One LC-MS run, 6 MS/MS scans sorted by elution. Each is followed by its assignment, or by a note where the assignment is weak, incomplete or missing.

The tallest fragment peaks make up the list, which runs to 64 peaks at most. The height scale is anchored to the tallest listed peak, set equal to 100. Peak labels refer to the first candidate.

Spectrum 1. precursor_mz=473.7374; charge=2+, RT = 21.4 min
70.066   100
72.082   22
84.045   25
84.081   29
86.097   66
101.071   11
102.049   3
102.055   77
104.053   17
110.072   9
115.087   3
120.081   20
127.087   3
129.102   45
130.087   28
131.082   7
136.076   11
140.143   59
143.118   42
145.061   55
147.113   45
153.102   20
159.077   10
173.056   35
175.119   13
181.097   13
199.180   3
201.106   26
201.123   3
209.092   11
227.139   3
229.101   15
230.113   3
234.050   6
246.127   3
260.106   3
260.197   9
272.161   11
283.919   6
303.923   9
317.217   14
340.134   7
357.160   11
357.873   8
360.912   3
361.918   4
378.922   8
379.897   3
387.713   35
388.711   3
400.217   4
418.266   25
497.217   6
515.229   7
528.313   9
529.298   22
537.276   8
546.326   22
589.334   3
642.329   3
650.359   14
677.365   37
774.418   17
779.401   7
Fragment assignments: 147.113 = y1 +K, 260.197 = y2 +I, 317.217 = y3 +G, 418.266 = y4 +T, 546.326 = y5 +Q, 677.365 = y6 +M, 774.418 = y7 +P, 387.713 = y7++, 173.056 = b1 +[Carbamyl]-E, 129.102 = y1-H2O, 130.087 = y1-NH3, 201.123 = y4-NH3++, 528.313 = y5-H2O, 529.298 = y5-NH3, 145.061 = a1, 131.082 = int. TG-CO, 159.077 = int. TG, 201.106 = int. PM-CO, 229.101 = int. PM, 230.113 = int. QT, 260.106 = int. MQ, 272.161 = int. TGI, 357.160 = int. PMQ, 400.217 = int. QTGI, 515.229 = int. PMQTG, 70.066 = Imm-P, 84.045 = Imm-E-H2O, 84.081 = Imm-K-NH3, 86.097 = Imm-L/I, 101.071 = Imm-Q, 102.055 = Imm-E, 104.053 = Imm-M
Best hit: [Carbamyl]-EPMQTGIK (0.99)
Error: +1.4 ppm | Precursor neutral mass: 945.460 Da | Order not shown by the fragments: none

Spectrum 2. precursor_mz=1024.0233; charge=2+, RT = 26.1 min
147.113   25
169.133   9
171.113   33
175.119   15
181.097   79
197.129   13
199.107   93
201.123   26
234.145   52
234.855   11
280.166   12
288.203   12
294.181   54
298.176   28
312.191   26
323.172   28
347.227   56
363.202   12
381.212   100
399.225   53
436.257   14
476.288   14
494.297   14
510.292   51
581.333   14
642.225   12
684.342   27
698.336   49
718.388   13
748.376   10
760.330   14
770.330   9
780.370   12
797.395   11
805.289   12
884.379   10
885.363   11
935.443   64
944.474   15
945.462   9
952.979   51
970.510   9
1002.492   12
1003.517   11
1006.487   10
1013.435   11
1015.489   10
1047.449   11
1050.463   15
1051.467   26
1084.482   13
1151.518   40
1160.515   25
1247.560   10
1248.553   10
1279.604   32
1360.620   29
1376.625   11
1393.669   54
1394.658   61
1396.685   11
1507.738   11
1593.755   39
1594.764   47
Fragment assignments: 147.113 = y1 +K, 234.145 = y2 +S, 347.227 = y3 +L, 510.292 = y4 +Y, 581.333 = y5 +A, 718.388 = y6 +H, 935.443 = y8 +GC[Carbamidomethyl], 1050.463 = y9 +D, 1151.518 = y10 +T, 1279.604 = y11 +K, 1393.669 = y12 +N, 1593.755 = y14 +SI, 797.395 = y14++, 952.979 = y17++ +PTI, 1376.625 = y12-NH3, 944.474 = y17-NH3++, 323.172 = b3-H2O, 436.257 = b4-H2O, 1015.489 = parent-NH3++, 294.181 = int. PTI-H2O, 312.191 = int. PTI, 399.225 = int. PTIS, 1594.764 = y14 isotope
Best hit: [Carbamyl]-VPTISINKTDGC[Carbamidomethyl]HAYLSK (0.90)
Error: +5.7 ppm | Precursor neutral mass: 2046.032 Da | Order not shown by the fragments: P2-I4, S5-I6, G11-C12

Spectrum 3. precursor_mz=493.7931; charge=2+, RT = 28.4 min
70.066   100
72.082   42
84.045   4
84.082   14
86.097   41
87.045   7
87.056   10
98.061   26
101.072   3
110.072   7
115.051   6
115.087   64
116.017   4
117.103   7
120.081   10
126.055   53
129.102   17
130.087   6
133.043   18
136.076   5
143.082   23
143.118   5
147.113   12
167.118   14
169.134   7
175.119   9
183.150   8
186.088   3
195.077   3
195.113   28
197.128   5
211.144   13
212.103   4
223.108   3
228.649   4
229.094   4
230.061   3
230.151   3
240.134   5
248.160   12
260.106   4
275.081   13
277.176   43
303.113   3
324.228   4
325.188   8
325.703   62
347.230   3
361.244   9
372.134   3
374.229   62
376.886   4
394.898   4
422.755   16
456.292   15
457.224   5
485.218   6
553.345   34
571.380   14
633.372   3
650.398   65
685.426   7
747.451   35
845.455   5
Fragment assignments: 175.119 = y1 +R, 456.292 = y4 +PIA, 228.649 = y4++, 553.345 = y5 +P, 277.176 = y5++, 650.398 = y6 +P, 325.703 = y6++, 747.451 = y7 +P, 374.229 = y7++, 422.755 = y8++ +P, 143.082 = b1 +[Carbamyl]-V, 240.134 = b2 +P, 633.372 = y6-NH3, 115.087 = a1, 167.118 = int. PP-CO, 183.150 = int. PI-CO, 195.113 = int. PP, 211.144 = int. PI, 70.066 = Imm-P, 72.082 = Imm-V, 86.097 = Imm-L/I
Best hit: [Carbamyl]-VPPPPPIAR (0.99)
Error: +0.8 ppm | Precursor neutral mass: 985.572 Da | Order not shown by the fragments: P6-A8

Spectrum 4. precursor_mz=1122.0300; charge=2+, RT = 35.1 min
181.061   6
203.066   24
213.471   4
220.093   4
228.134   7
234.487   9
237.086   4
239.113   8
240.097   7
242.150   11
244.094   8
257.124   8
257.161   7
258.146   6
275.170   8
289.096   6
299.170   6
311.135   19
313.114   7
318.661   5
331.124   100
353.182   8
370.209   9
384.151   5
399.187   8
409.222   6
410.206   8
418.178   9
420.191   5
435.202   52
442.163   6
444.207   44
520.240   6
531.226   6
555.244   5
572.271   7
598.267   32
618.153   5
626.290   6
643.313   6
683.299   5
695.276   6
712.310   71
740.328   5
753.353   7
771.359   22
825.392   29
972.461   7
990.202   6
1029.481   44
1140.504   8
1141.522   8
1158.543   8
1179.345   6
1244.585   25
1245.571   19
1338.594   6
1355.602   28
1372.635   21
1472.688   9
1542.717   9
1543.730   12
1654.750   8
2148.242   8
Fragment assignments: 275.170 = y2 +QK, 435.202 = y3 +C[Carbamidomethyl], 598.267 = y4 +Y, 712.310 = y5 +N, 825.392 = y6 +I, 972.461 = y7 +F, 1029.481 = y8 +G, 1244.585 = y10 +SQ, 1372.635 = y11 +Q, 1542.717 = y13 +AV, 203.066 = b2 +SD, 331.124 = b3 +Q, 444.207 = b4 +L, 572.271 = b5 +Q, 771.359 = b7 +QA, 257.161 = y2-H2O, 258.146 = y2-NH3, 418.178 = y3-NH3, 695.276 = y5-NH3, 1140.504 = y9-NH3, 1355.602 = y11-NH3, 313.114 = b3-H2O, 555.244 = b5-NH3, 683.299 = b6-NH3, 753.353 = b7-H2O, 228.134 = int. VQ, 242.150 = int. QL, 244.094 = int. DQ, 257.124 = int. QQ, 289.096 = int. C[Carbamidomethyl]Q, 299.170 = int. QAV, 370.209 = int. QLQ, 420.191 = int. SQGF, 1543.730 = y13 isotope
Best hit: SDQLQQAVQSQGFINYC[Carbamidomethyl]QK as its M+1 isotope (0.75); or SDQLQQAVQSQ[Deamidated]GFINYC[Carbamidomethyl]QK (0.05); or SDQLQQAVQ[Deamidated]SQGFINYC[Carbamidomethyl]QK (0.05)
Precursor neutral mass: 2242.045 Da (M+1 peak)

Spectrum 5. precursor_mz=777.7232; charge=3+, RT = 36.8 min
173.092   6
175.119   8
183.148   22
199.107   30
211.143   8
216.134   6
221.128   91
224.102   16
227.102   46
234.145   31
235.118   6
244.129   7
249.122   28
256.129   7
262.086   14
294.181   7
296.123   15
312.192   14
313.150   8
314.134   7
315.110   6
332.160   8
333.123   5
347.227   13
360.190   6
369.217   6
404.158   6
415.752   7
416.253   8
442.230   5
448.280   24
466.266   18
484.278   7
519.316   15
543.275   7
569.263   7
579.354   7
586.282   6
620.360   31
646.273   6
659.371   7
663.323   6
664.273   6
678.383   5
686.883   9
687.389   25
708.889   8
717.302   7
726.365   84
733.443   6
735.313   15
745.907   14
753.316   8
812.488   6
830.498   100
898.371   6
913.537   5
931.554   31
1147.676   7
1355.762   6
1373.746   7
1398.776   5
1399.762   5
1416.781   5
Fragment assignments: 234.145 = y2 +SK, 347.227 = y3 +L, 448.280 = y4 +T, 519.316 = y5 +A, 620.360 = y6 +T, 733.443 = y7 +L, 830.498 = y8 +P, 415.752 = y8++, 931.554 = y9 +T, 249.122 = b2 +TF, 753.316 = b7, 216.134 = y2-H2O, 812.488 = y8-H2O, 913.537 = y9-H2O, 332.160 = b3-H2O, 664.273 = b6-H2O, 735.313 = b7-H2O, 898.371 = b8-H2O, 221.128 = a2, 173.092 = int. TA, 183.148 = int. PL-CO, 199.107 = int. TP, 211.143 = int. PL, 227.102 = int. PE, 244.129 = int. TAA, 262.086 = int. TC[Carbamidomethyl], 294.181 = int. TPL-H2O, 296.123 = int. PES-H2O, 312.192 = int. TPL, 314.134 = int. PES, 315.110 = int. C[Carbamidomethyl]TA-H2O, 333.123 = int. C[Carbamidomethyl]TA, 360.190 = int. SK[Carbamyl]T, 404.158 = int. C[Carbamidomethyl]TAA, 484.278 = int. PLTAT, 586.282 = int. PESK[Carbamyl]T
Best hit: TFTC[Carbamidomethyl]TAAYPESK[Carbamyl]TPLTATLSK (0.99)
Error: +0.6 ppm | Precursor neutral mass: 2330.148 Da | Order not shown by the fragments: T1-F2, T3-A7, Y8-K12, S20-K21

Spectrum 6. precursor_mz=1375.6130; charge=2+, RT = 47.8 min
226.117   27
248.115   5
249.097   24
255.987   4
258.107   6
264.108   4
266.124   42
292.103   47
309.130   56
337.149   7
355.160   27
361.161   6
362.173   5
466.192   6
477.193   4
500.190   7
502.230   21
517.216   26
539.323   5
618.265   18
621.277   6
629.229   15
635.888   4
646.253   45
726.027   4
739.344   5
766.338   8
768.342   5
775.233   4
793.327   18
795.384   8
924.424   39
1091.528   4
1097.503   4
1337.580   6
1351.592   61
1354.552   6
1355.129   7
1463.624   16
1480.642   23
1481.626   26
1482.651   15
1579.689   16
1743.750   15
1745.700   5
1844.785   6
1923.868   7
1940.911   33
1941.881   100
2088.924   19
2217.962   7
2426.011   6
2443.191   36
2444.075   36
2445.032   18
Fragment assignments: 795.384 = y6, 924.424 = y7 +E, 1351.592 = y11, 1480.642 = y12 +E, 1579.689 = y13 +V, 309.130 = b2 +[Carbamyl]-HQ, 1463.624 = y12-NH3, 1923.868 = y16-NH3, 292.103 = b2-NH3, 517.216 = b4-NH3, 646.253 = b5-NH3, 793.327 = b6-NH3, 337.149 = int. PQE-H2O, 355.160 = int. PQE, 362.173 = int. PTY, 502.230 = int. PQEF
Best hit: [Carbamyl]-HQPQEFPTYVEPTNDEIC[Carbamidomethyl]EAFR (0.90)
Error: +1.3 ppm | Precursor neutral mass: 2749.211 Da | Order not shown by the fragments: H1-Q2, P3-Y9, P12-D15, I17-R22

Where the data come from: Taxonomy: Homo sapiens. Conditions of this sample: material: lung tissue; clinical group: adjacent non-tumor lung; method: label-free LC-MS/MS, Q Exactive, basic reversed-phase fractionation; fraction: bRPLC fraction 11. Digested with trypsin. Fragmentation used: HCD.